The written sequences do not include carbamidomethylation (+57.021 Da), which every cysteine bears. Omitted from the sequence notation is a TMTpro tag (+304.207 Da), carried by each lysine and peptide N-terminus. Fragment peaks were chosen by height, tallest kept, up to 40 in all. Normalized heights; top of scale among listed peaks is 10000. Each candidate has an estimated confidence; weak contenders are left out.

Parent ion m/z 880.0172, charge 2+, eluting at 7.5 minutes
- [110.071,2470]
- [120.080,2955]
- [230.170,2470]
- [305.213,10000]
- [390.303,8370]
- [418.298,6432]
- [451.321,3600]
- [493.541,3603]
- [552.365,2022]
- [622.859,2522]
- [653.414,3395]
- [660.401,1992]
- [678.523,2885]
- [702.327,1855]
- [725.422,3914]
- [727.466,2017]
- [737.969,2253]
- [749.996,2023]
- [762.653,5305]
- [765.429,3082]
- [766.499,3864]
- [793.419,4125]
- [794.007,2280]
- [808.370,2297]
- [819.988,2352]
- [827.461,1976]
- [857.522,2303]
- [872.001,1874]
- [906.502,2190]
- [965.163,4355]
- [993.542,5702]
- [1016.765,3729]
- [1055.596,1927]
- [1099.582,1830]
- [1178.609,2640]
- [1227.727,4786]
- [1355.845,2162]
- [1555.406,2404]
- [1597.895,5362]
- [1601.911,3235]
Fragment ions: y(1) 451.321; y(2) 552.365; y(3) 653.414; y(4) 766.499; b(1) 418.298; b(4) 793.419; b(5) 906.502; b(6) 993.542; a(1) 390.303; a(4) 765.429; cleaved tag 305.213
Shortlist:
1. ICSQLSLTTK | 0.99
Explained intensity: 39%
Backbone bonds with an ion: 7 of 9
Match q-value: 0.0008
Taxon: Homo sapiens
Neutral mass: 1758.020 Da
Peptide ends: one end was not made by the enzyme
Order not shown by the fragments: C2-Q4

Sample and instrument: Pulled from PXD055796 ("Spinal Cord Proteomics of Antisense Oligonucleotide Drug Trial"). Sample: Homo sapiens. The sample: run type: fraction series; material: spinal cord tissue; extract: high-pH reversed-phase peptide fraction; fraction: 23. The peptides result from digestion with trypsin. Data were collected with HCD fragmentation on Orbitrap Astral.